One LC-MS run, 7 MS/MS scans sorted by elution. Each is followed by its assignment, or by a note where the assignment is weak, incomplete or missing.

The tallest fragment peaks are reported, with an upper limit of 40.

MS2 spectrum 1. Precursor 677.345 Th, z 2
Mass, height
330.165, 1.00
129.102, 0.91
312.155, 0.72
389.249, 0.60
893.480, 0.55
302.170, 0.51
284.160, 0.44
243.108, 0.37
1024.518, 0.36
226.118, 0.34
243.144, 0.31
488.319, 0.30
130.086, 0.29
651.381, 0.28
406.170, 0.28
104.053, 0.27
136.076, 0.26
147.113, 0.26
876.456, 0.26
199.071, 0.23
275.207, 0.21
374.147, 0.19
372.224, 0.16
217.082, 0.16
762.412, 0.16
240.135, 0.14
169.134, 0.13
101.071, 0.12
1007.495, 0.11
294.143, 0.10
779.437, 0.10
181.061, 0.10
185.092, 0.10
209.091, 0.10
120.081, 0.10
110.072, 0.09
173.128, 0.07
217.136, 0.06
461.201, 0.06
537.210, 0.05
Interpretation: (+27.99)-TSLMNQYVNKK (very likely)
Elemental formula: C58H96N16O19S; Monoisotopic mass: 1352.6758 Da; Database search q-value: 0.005; Order taken from the database: T1-S2
Fragment assignments: y1 147.113, y2 275.207, y3 389.249, y4 488.319, y5 651.381, y6 779.437, y7 893.480, y8 1024.518, b2 217.082, b3 330.165, b4 461.201, y1-18 129.102, y1-17 130.086, y3-17 372.224, y6-17 762.412, y7-17 876.456, y8-17 1007.495, b2-18 199.071, b3-18 312.155, a3 302.170, NQ internal 243.108, NK internal 243.144, MNQ internal 374.147, NQY internal 406.170, MNQY internal 537.210, immonium Q 101.071, immonium M 104.053, immonium Y 136.076

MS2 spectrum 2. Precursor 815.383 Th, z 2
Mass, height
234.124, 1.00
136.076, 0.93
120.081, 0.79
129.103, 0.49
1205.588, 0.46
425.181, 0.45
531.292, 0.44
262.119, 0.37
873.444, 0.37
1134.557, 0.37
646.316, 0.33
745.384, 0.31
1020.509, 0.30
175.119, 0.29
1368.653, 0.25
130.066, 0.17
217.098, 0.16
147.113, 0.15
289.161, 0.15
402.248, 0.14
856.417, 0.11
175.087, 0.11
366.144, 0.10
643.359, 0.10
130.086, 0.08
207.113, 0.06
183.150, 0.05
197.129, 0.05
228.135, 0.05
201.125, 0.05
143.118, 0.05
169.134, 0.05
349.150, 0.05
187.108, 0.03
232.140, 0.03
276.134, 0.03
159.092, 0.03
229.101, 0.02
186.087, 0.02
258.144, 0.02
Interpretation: unassigned

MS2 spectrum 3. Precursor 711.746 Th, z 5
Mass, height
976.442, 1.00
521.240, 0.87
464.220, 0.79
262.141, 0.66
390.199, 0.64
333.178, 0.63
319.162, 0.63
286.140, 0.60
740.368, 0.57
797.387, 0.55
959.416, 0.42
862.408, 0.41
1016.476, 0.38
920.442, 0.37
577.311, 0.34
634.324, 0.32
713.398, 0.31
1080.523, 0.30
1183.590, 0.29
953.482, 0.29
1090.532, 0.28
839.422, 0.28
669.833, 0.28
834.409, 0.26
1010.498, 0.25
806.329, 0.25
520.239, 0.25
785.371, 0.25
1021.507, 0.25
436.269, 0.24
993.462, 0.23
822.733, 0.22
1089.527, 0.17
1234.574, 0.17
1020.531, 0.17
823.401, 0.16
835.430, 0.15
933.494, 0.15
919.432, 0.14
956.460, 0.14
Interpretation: GIDFKEDGNILGH(+57.02)KLEYNYNSHNVYIMADK (long shot) or GIDFKEDGNILGHKLEYNYNSHNVYIMAD(+57.02)K (long shot) or GIDFKEDGNILGHKLE(+57.02)YNYNSHNVYIMADK (long shot)
These differ only in where the modification sits.
Fragment assignments, assuming the first: y2 262.141, y3 333.178, y4 464.220, y5 577.311, y6 740.368, y7 839.422, y8 953.482, y9 1090.532, y20(3+) 822.733, b3 286.140, b8 862.408, b9 976.442, b10 1089.527, b25(3+) 993.462, b9-17 959.416, a8 834.409, H(+57.02)KL internal 436.269, DFKE internal 520.239

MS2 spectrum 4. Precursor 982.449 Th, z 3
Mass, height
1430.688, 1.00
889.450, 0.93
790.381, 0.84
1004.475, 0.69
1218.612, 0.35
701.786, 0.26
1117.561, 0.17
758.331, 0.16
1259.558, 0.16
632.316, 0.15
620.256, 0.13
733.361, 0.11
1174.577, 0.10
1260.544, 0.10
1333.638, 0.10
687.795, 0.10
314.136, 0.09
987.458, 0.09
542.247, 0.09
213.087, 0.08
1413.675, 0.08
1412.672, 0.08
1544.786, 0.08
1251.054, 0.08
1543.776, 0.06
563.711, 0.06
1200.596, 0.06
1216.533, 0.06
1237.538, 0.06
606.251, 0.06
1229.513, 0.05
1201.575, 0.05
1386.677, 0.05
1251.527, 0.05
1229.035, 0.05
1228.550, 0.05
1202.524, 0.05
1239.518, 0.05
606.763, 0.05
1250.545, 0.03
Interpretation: DALKSGEEEELYLPDTIDVGTSNQQR and a calcium ion in place of two protons (+37.947 Da), position not fixed by the fragments (very likely)
Fragment assignments: y5 632.316, y6 733.361, y7 790.381, y8 889.450, y9 1004.475, y10 1117.561, y11 1218.612, y12 1333.638, y13 1430.688, y14 1543.776, y22(2+) 1259.558, b10(2+) 563.711, b11 1239.518, b11(2+) 620.256, b12(2+) 701.786, b13(2+) 758.331, y9-17 987.458, y11-18 1200.596, y11-17 1201.575, y13-18 1412.672, y13-17 1413.675, y22-18(2+) 1250.545, PD internal 213.087, PDT internal 314.136, PDTID internal 542.247, y22-18(2+) 13C 1251.054, y14 13C 1544.786

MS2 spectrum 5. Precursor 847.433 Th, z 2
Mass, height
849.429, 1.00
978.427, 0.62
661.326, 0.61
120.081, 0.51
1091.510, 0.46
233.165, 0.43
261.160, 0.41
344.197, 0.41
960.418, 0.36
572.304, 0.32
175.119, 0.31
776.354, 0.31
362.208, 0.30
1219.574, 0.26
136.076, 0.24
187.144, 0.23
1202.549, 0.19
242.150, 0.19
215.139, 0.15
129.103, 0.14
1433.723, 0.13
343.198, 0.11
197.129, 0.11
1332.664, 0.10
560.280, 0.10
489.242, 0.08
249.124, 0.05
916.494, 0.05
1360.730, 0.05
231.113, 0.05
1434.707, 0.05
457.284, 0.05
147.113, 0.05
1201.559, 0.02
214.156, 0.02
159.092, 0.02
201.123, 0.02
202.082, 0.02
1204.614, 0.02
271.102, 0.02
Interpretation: IFTLQIW(+15.99)DTAGQER (toss-up) or LFTLQIW(+15.99)DTAGQER (toss-up)
The I/L forms fit the peaks equally well.
Fragment assignments, assuming the first: y1 175.119, y4 489.242, y5 560.280, y6 661.326, y7 776.354, y8 978.427, y9 1091.510, y10 1219.574, y11 1332.664, b2 261.160, b3 362.208, y8-18 960.418, y10-18 1201.559, y10-17 1202.549, b3-18 344.197, b4-18 457.284, a2 233.165, TL-28 internal 187.144, TL-18 internal 197.129, LQ-28 internal 214.156, TL internal 215.139, FT-18 internal 231.113, LQ internal 242.150, FT internal 249.124, TLQ internal 343.198, immonium F 120.081, immonium W 159.092

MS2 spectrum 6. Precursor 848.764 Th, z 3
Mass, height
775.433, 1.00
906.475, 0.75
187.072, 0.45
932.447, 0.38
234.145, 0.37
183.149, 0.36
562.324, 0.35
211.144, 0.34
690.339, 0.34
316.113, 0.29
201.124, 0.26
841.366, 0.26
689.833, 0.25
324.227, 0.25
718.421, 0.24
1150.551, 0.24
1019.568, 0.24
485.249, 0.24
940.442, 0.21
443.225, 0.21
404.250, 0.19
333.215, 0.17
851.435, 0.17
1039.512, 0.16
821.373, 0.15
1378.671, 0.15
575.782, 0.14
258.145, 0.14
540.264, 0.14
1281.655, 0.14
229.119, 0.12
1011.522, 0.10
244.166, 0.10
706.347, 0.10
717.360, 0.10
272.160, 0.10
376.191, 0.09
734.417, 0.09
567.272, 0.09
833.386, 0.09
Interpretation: TPGEKGFTNFALDFLMGGVSAAVSK (near certain)
Elemental formula: C115H178N28O35S; Monoisotopic mass: 2543.2730 Da; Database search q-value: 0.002; Order taken from the database: T1-F7, T8-N9, G18-V19, S20-A21, S24-K25
Fragment assignments: y2 234.145, y3 333.215, y4 404.250, y6 562.324, y8 718.421, y9 775.433, y10 906.475, y11 1019.568, y13 1281.655, b7 717.360, b9 932.447, b10(2+) 540.264, b11 1150.551, b11(2+) 575.782, b13 1378.671, b13(2+) 689.833, b11-17(2+) 567.272, GE internal 187.072, LD-28 internal 201.124, LD internal 229.119, EK internal 258.145, LDF internal 376.191, b13(2+) 13C 690.339

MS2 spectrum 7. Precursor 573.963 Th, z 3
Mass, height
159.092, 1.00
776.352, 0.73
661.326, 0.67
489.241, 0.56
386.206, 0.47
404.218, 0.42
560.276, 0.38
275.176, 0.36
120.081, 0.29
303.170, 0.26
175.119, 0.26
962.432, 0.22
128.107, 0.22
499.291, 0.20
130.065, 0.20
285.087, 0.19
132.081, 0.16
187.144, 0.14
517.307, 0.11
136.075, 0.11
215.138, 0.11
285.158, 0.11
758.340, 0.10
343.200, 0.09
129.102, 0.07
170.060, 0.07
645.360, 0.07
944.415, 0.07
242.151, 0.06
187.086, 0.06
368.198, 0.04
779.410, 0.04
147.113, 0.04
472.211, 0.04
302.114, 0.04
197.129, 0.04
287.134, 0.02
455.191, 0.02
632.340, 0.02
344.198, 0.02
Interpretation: (+42.01)-IFTLQIWDTAGQER (toss-up) or (+42.01)-LFTLQIWDTAGQER (toss-up)
The I/L forms fit the peaks equally well.
Fragment assignments, assuming the first: y1 175.119, y4 489.241, y5 560.276, y6 661.326, y7 776.352, y8 962.432, b2 303.170, b3 404.218, b4 517.307, b5 645.360, y2-17 287.134, y4-17 472.211, y7-18 758.340, y8-18 944.415, b2-18 285.158, b3-18 386.206, b4-18 499.291, a1 128.107, a2 275.176, TL-28 internal 187.144, TL-18 internal 197.129, TL internal 215.138, LQ internal 242.151, WD internal 302.114, TLQ internal 343.200, immonium F 120.081, immonium W 159.092

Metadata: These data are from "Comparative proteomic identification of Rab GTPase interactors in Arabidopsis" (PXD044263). Species of origin: Arabidopsis thaliana. Recorded for this sample: strain: Col-0; material: roots; treatment: naphthyl acetic acid; dose: 5 µM; time: 3 days after treatment (17 days growth); medium: 0.3x Murashige and Skoog, 1% sucrose, liquid; extract: anti-GFP co-immunoprecipitation of crosslinked microsomes. Proteolysis: trypsin. The measurements were made on Q Exactive.